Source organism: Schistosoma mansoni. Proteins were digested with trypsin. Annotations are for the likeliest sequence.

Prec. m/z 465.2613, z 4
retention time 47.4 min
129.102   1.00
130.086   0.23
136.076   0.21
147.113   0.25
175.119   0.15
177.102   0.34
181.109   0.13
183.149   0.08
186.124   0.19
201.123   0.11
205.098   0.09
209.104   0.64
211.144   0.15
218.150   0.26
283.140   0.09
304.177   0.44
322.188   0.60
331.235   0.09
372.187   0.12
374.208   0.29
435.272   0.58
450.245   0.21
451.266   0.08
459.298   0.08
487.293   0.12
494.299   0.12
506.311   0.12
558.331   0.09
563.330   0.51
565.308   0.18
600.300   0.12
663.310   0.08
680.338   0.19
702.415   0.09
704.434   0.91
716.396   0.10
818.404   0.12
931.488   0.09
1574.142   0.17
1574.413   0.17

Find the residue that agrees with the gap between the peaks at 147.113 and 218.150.
gap=71.037; residue=alanine (A); residue mass=71.037

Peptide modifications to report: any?
The answer is no.

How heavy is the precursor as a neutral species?
Applying (m/z − 1.00728) × 4 yields 1857.016 Da.

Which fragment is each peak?
129.102 = y1-H2O, 704.434 = y6, 209.104 = b2, 322.188 = b3, 435.272 = b4, 563.330 = b6, 304.177 = b3-H2O, 177.102 = int. GF-CO, 374.208 = int. PLY, 218.150 = y2, 147.113 = y1, 130.086 = y1-NH3, 136.076 = imm(Y), 186.124 = int. GK, 211.144 = int. PL, 181.109 = a2, 506.311 = b5, 487.293 = int. PLYI, 494.299 = y4, 201.123 = y2-NH3, 331.235 = y3, 205.098 = int. GF, 558.331 = int. PLYIA, 183.149 = int. PL-CO

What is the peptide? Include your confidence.
HAIIAGFGSDGKPLYIAK
Confidence in the match: 0.99

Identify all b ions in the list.
b2, b3, b4, b5 and b6.